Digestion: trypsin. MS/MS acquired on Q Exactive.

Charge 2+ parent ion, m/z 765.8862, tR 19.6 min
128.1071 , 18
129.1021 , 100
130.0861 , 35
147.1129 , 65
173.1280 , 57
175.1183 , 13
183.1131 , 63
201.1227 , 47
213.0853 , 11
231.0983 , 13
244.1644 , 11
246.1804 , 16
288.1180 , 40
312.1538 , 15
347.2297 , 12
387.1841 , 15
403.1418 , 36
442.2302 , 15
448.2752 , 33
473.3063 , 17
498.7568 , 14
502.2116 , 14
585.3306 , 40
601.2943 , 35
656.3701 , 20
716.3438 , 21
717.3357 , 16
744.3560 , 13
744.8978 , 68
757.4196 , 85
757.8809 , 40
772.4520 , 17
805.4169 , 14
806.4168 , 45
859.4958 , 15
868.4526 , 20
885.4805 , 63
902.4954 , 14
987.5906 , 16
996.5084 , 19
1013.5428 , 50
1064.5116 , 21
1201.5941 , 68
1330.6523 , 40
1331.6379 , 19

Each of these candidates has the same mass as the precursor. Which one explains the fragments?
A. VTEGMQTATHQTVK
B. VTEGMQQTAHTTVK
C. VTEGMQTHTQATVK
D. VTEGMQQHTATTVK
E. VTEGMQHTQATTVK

The peptide is VTEGMQQTAHTTVK (B).

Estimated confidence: firm
Fragment annotation: 129.1021 [y1-18] | 130.0861 [y1-17] | 147.1129 [y1] | 173.1280 [a2] | 183.1131 [b2-18] | 201.1227 [b2] | 213.0853 [int TE-18] | 231.0983 [int TE] | 246.1804 [y2] | 288.1180 [int TEG] | 312.1538 [b3-18] | 347.2297 [y3] | 387.1841 [b4] | 448.2752 [y4] | 498.7568 [y9-17^2] | 585.3306 [y5] | 601.2943 [y11^2] | 656.3701 [y6] | 716.3438 [y13^2] | 757.4196 [y7] | 868.4526 [y8-17] | 885.4805 [y8] | 996.5084 [y9-17] | 1013.5428 [y9] | 1201.5941 [y11] | 1330.6523 [y12]